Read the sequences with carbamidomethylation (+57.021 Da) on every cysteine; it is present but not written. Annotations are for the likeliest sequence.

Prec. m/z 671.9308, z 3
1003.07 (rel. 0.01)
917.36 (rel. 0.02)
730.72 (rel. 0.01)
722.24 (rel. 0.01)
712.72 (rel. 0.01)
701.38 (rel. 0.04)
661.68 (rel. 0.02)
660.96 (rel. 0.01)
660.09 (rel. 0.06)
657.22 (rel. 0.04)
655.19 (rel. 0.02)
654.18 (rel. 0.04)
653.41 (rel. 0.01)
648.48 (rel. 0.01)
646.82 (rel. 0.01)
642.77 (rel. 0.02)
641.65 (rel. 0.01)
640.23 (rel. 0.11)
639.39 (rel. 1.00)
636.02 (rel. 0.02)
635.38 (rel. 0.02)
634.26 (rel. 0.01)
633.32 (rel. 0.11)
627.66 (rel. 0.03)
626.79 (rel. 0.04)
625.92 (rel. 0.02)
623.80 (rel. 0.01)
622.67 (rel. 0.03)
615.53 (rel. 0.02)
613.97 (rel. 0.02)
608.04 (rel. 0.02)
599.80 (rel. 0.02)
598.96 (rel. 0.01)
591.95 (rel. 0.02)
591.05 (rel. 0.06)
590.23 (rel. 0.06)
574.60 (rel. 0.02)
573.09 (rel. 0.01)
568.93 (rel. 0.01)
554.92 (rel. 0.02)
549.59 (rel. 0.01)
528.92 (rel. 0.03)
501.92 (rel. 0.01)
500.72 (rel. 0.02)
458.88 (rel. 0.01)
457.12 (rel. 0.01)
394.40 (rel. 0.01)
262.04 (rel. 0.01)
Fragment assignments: 639.39: precursor-H3PO4 3+ | 657.22: y12 2+ | 701.38: b6
What it could be:
  GRKDEDS[Phospho]DDESQSSHGGK - 0.80
  GRKDEDSDDESQSS[Phospho]HGGK - 0.05
Protein match: E3 UFM1-protein ligase 1 (Ufl1, Q8CCJ3); Organism: Mus musculus

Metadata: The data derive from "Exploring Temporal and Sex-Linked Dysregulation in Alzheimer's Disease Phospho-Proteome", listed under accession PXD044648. The material is from Mus musculus. For digestion, trypsin was used. The mass spectrometer used was LTQ Orbitrap Elite, with CID as the fragmentation method. Fragment m/z values are accurate only to about 0.5.